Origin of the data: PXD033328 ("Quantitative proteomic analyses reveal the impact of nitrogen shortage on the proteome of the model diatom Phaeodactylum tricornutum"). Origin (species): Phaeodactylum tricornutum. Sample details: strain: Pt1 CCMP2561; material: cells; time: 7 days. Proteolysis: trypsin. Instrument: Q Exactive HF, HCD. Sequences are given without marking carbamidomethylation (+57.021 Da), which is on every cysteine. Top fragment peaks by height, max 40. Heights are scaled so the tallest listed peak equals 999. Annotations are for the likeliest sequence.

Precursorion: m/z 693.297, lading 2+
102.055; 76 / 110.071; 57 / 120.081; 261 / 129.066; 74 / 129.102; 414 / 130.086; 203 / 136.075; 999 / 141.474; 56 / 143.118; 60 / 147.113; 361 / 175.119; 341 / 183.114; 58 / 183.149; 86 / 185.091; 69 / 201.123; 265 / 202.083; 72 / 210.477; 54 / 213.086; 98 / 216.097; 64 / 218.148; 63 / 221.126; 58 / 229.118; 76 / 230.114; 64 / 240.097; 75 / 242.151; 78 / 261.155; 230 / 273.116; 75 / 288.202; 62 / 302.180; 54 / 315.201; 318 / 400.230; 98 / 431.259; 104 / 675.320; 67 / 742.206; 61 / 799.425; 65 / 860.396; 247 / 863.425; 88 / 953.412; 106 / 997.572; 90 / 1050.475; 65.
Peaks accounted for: 102.055 imm E | 129.102 y1-H2O | 130.086 y1-NH3 | 136.075 imm Y | 147.113 y1 | 261.155 y3 | 431.259 y5 | 675.320 y7 | 953.412 y9 | 1050.475 y10
Top candidate: YGDPDYEN[Deamidated]GLGGK
Chance of being right: 0.95
Also possible: none found
Monoisotopic mass: 1384.5783 Da; Explained intensity: 45%; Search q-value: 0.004; Source protein: Protein phosphatase (PTTT1_LOCUS52620, A0A8J9XA82); Measured neutral mass: 1384.579 Da; Order not fixed by the main ion series: Y1-D3, D5-Y6, E7-N8, G9-L10